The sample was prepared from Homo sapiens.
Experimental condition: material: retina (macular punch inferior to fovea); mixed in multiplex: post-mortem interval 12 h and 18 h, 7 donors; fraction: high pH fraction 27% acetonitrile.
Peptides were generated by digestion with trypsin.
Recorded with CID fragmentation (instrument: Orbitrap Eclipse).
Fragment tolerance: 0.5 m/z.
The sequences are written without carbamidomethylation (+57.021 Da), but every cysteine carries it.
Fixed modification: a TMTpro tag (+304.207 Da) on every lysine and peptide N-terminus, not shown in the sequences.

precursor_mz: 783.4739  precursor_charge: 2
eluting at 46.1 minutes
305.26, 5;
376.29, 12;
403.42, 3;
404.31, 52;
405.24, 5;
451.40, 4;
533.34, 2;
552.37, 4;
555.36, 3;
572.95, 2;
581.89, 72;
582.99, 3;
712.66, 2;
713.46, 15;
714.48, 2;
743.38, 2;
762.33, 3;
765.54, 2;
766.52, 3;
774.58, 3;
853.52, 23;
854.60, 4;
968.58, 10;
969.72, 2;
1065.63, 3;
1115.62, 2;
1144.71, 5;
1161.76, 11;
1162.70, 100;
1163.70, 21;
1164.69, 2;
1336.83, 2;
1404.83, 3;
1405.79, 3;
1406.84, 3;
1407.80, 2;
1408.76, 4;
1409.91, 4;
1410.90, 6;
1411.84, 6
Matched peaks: 1162.70 = y8 | 581.89 = y8^2 | 404.31 = b1 | 853.52 = y5 | 1163.70 = y8 13C | 713.46 = b4 | 376.29 = a1 | 968.58 = y6 | 405.24 = b1 13C | 1144.71 = y8-18 | 552.37 = y2 | 854.60 = y5 13C | 451.40 = y1 | 1065.63 = y7 | 774.58 = precursor-18^2 | 766.52 = y4 | 533.34 = y7^2 | 1115.62 = b8 | 572.95 = y8-18^2 | 969.72 = y6 13C | 714.48 = b4 13C
Peptide candidates:
  VPPN(deam)STLTK | very high, 99%
Precursor mass error: +0.7 ppm
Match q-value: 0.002
Source protein: S-arrestin (SAG, P10523)
Protein's organism: Homo sapiens
Neutral mass: 1564.933 Da